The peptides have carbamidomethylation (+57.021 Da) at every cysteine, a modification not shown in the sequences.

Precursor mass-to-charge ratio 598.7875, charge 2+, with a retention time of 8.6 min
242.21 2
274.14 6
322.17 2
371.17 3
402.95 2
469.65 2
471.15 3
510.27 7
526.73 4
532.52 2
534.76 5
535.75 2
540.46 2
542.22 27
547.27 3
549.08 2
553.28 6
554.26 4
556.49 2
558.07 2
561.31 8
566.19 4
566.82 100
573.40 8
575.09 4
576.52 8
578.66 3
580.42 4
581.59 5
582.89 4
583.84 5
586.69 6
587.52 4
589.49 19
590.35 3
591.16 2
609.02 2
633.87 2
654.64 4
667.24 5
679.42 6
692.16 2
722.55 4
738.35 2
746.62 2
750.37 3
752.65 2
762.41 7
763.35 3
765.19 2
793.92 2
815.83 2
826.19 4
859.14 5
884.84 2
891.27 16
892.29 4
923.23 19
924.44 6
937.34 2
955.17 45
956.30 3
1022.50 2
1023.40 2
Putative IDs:
1. IKEM[Oxidation]M[Oxidation]EEVR	0.99
Calculated mass: 1195.5577 Da | Precursor error: +2.3 ppm | Share of listed intensity explained: 30% | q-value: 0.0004 | Taxon: Trichococcus patagoniensis | Residues the ladder does not order: M4-E7
Interpreted peaks:
y2 274.14
b3 371.17
y8²⁺ 542.22
p-H2O²⁺ 589.49
y6 826.19
b7 923.23
y7 955.17
y7 M+1 956.30
b8 1022.50
b8 M+1 1023.40

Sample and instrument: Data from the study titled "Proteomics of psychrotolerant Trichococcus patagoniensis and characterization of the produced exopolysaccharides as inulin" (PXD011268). The origin of the sample is Trichococcus patagoniensis. The sample: strain: DSM 18806T; material: cells; treatment: growth at 30 °C; extract: French press lysate, in-gel tryptic digest; fraction: gel slice b. The proteins were cleaved with trypsin. MS2 spectra: CID, acquired on LTQ Orbitrap. The fragment scans are low resolution (about ±0.5 m/z).